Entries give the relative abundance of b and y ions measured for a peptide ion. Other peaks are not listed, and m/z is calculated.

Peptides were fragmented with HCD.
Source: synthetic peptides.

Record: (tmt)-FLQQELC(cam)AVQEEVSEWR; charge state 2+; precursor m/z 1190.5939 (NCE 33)
- 175.119 | 34 "y1"
- 361.198 | 81 "y2"
- 377.239 | 100 "b1"
- 490.241 | 8 "y3"
- 490.323 | 73 "b2"
- 577.273 | 23 "y4"
- 618.381 | 65 "b3"
- 676.341 | 30 "y5"
- 746.440 | 38 "b4"
- 805.384 | 27 "y6"
- 875.482 | 61 "b5"
- 934.427 | 14 "y7"
- 988.567 | 33 "b6"
- 1062.485 | 25 "y8"
- 1148.597 | 24 "b7"
- 1161.553 | 16 "y9"
- 1219.634 | 26 "b8"
- 1232.591 | 19 "y10"
- 1318.703 | 29 "b9"
- 1392.621 | 29 "y11"
- 1446.761 | 9 "b10"
- 1505.705 | 26 "y12"
- 1575.804 | 8 "b11"
- 1634.748 | 19 "y13"
- 1704.846 | 8 "b12"
- 1762.807 | 17 "y14"
- 1803.915 | 5 "b13"
- 1890.865 | 15 "y15"

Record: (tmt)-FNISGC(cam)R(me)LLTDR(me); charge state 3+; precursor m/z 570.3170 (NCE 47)
- 189.135 | 100 "y1"
- 304.162 | 5 "y2"
- 377.239 | 22 "b1"
- 405.209 | 11 "y3"
- 491.282 | 51 "b2"
- 509.777 | 2 "y8²⁺"
- 518.293 | 18 "y4"
- 539.787 | 3 "b7²⁺"
- 553.293 | 3 "y9²⁺"
- 596.329 | 4 "b8²⁺"
- 604.366 | 13 "b3"
- 631.377 | 18 "y5"
- 691.398 | 10 "b4"
- 748.419 | 7 "b5"
- 908.450 | 3 "b6"

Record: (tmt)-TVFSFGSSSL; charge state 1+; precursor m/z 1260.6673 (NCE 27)
- 331.218 | 28 "b1"
- 430.286 | 86 "b2"
- 577.355 | 100 "b3"
- 664.387 | 98 "b4"
- 811.455 | 77 "b5"
- 831.388 | 8 "y8"
- 868.477 | 55 "b6"
- 955.509 | 78 "b7"
- 1042.541 | 66 "b8"
- 1129.573 | 46 "b9"

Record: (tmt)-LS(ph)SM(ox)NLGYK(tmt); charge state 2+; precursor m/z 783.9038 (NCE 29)
- 343.254 | 97 "b1"
- 376.276 | 88 "y1"
- 510.253 | 35 "b2"
- 539.339 | 34 "y2"
- 596.361 | 100 "y3"
- 597.285 | 9 "b3"
- 709.445 | 47 "y4"
- 823.488 | 32 "y5"
- 858.363 | 14 "b5"
- 970.523 | 10 "y6"
- 971.447 | 13 "b6"
- 1028.469 | 8 "b7"
- 1057.555 | 42 "y7"
- 1191.532 | 7 "b8"
- 1224.553 | 9 "y8"

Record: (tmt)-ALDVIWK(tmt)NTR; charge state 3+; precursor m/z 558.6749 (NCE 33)
- 175.119 | 12 "y1"
- 529.318 | 50 "b3"
- 573.353 | 100 "y7²⁺"
- 628.387 | 19 "b4"
- 642.908 | 12 "b7²⁺"
- 687.409 | 6 "y9²⁺"
- 699.929 | 6 "b8²⁺"
- 741.471 | 12 "b5"
- 750.453 | 12 "b9²⁺"

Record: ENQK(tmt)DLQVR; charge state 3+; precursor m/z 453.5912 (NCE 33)
- 175.119 | 39 "y1"
- 244.093 | 8 "b2"
- 274.187 | 32 "y2"
- 365.208 | 2 "b4²⁺"
- 402.246 | 82 "y3"
- 494.311 | 91 "y6²⁺"
- 515.330 | 57 "y4"
- 558.340 | 69 "y7²⁺"
- 615.362 | 18 "y8²⁺"
- 630.357 | 100 "y5"

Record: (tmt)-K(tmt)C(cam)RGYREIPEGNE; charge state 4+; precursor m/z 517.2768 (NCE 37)
- 148.060 | 49 "y1"
- 262.103 | 5 "y2"
- 294.218 | 3 "b1²⁺"
- 374.233 | 2 "b2²⁺"
- 427.253 | 13 "b6³⁺"
- 470.268 | 49 "b7³⁺"
- 507.962 | 21 "b8³⁺"
- 540.313 | 10 "b9³⁺"
- 562.326 | 3 "b5²⁺"
- 583.327 | 85 "b10³⁺"
- 602.335 | 100 "b11³⁺"
- 640.349 | 86 "b12³⁺"
- 704.898 | 5 "b7²⁺"

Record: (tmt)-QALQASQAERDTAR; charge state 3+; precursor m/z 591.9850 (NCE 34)
- 175.119 | 72 "y1"
- 246.156 | 7 "y2"
- 309.670 | 40 "y5²⁺"
- 347.204 | 100 "y3"
- 358.229 | 27 "b1"
- 374.191 | 1 "y6²⁺"
- 409.709 | 3 "y7²⁺"
- 429.266 | 27 "b2"
- 462.231 | 9 "y4"
- 473.739 | 3 "y8²⁺"
- 517.255 | 3 "y9²⁺"
- 542.350 | 33 "b3"
- 552.773 | 4 "y10²⁺"
- 616.803 | 4 "y11²⁺"
- 618.332 | 1 "y5"
- 656.862 | 4 "b10²⁺"
- 670.409 | 19 "b4"
- 673.345 | 6 "y12²⁺"
- 708.863 | 12 "y13²⁺"
- 714.376 | 43 "b11²⁺"
- 741.446 | 9 "b5"
- 764.899 | 9 "b12²⁺"
- 800.418 | 13 "b13²⁺"
- 828.478 | 4 "b6"

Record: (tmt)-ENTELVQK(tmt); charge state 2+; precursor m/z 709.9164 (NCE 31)
- 359.213 | 79 "b1"
- 376.276 | 73 "y1"
- 473.256 | 22 "b2"
- 504.334 | 95 "y2"
- 574.303 | 20 "b3"
- 603.403 | 75 "y3"
- 703.346 | 62 "b4"
- 716.487 | 57 "y4"
- 816.430 | 87 "b5"
- 845.529 | 16 "y5"
- 915.498 | 100 "b6"
- 946.577 | 21 "y6"
- 1043.557 | 70 "b7"
- 1060.620 | 79 "y7"

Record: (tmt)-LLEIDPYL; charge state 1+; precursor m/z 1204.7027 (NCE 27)
- 295.165 | 1 "y2"
- 343.254 | 12 "b1"
- 392.218 | 5 "y3"
- 456.338 | 11 "b2"
- 507.245 | 2 "y4"
- 585.381 | 29 "b3"
- 698.465 | 23 "b4"
- 813.492 | 100 "b5"
- 910.545 | 2 "b6"

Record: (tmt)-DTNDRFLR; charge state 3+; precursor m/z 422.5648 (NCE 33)
- 175.119 | 59 "y1"
- 218.139 | 4 "y3²⁺"
- 288.203 | 31 "y2"
- 296.190 | 89 "y4²⁺"
- 345.197 | 55 "b1"
- 353.703 | 8 "y5²⁺"
- 410.725 | 4 "y6²⁺"
- 416.212 | 49 "b5²⁺"
- 435.271 | 57 "y3"
- 446.245 | 33 "b2"
- 461.249 | 100 "y7²⁺"
- 489.746 | 27 "b6²⁺"
- 546.288 | 33 "b7²⁺"
- 560.288 | 18 "b3"
- 675.315 | 41 "b4"

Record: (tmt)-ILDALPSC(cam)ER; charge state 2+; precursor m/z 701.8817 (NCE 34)
- 175.119 | 56 "y1"
- 304.162 | 7 "y2"
- 343.254 | 80 "b1"
- 456.338 | 25 "b2"
- 464.192 | 3 "y3"
- 551.224 | 2 "y4"
- 571.365 | 100 "b3"
- 642.402 | 48 "b4"
- 648.277 | 35 "y5"
- 755.486 | 59 "b5"
- 761.361 | 8 "y6"
- 832.398 | 69 "y7"
- 939.571 | 3 "b7"
- 947.425 | 14 "y8"
- 1060.509 | 24 "y9"
- 1228.645 | 4 "b9"

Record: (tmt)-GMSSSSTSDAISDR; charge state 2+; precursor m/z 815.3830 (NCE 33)
- 175.119 | 72 "y1"
- 287.192 | 13 "b1"
- 377.178 | 6 "y3"
- 418.232 | 14 "b2"
- 505.264 | 10 "b3"
- 561.299 | 100 "y5"
- 592.296 | 10 "b4"
- 679.328 | 8 "b5"
- 763.358 | 4 "y7"
- 766.360 | 8 "b6"
- 867.408 | 6 "b7"
- 951.438 | 5 "y9"
- 954.440 | 8 "b8"
- 1038.470 | 8 "y10"
- 1069.467 | 63 "b9"
- 1125.502 | 6 "y11"
- 1140.504 | 21 "b10"
- 1212.534 | 11 "y12"
- 1253.588 | 13 "b11"
- 1343.574 | 5 "y13"
- 1455.647 | 28 "b13"

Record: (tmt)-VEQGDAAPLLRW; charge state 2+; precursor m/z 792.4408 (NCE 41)
- 205.097 | 4 "y1"
- 329.239 | 41 "b1"
- 361.198 | 8 "y2"
- 458.281 | 40 "b2"
- 474.282 | 6 "y3"
- 586.340 | 17 "b3"
- 587.366 | 4 "y4"
- 643.361 | 8 "b4"
- 684.419 | 18 "y5"
- 690.396 | 4 "b11²⁺"
- 755.456 | 11 "y6"
- 758.388 | 100 "b5"
- 826.493 | 80 "y7"
- 829.425 | 62 "b6"
- 900.462 | 81 "b7"
- 941.520 | 7 "y8"
- 997.515 | 5 "b8"
- 998.542 | 12 "y9"
- 1110.599 | 11 "b9"
- 1126.600 | 12 "y10"
- 1223.683 | 7 "b10"
- 1255.643 | 16 "y11"